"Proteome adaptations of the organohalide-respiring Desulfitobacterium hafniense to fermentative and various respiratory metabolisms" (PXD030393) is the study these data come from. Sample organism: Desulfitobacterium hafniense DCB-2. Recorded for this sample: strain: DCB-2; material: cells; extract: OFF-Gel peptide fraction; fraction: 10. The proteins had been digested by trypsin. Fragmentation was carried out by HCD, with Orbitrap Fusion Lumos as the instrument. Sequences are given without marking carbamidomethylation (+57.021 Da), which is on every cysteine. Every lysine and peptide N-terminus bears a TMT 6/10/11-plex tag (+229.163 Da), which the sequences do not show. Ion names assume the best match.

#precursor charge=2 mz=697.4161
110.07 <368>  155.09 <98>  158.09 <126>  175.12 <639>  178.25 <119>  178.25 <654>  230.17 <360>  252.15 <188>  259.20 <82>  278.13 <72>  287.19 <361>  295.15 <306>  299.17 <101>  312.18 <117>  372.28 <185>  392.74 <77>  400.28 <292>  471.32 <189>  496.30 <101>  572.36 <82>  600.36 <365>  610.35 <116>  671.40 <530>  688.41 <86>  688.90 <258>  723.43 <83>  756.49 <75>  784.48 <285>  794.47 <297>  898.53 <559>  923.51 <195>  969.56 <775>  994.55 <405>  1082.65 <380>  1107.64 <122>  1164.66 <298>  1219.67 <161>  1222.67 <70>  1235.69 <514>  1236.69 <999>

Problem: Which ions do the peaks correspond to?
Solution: y1 175.12, y2 312.18, y4 496.30, y5 610.35, y6 723.43, y7 794.47, y8 923.51, y9 994.55, y10 1107.64, b1 287.19, b2 400.28, b3 471.32, b4 600.36, b5 671.40, b6 784.48, b7 898.53, b8 969.56, b9 1082.65, y1-NH3 158.09, y2-NH3 295.15, a1 259.20, a2 372.28, a4 572.36, a6 756.49, precursor-H2O(2+) 688.41, precursor-NH3(2+) 688.90, int ALN 299.17, Imm-H 110.07, tag ion 230.17

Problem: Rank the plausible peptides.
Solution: GIAEALNAIHR
Probability: 99%
Next best: none found

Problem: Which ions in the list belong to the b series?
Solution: b1, b2, b3, b4, b5, b6, b7, b8 and b9.

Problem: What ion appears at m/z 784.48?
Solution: m/z 784.48 represents b6, namely the first 6 residues (GIAEAL), charge 1+.

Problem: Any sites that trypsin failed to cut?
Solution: No missed cleavages.

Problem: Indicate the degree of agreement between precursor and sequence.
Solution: Computed m/z 697.4093, giving +9.8 ppm error.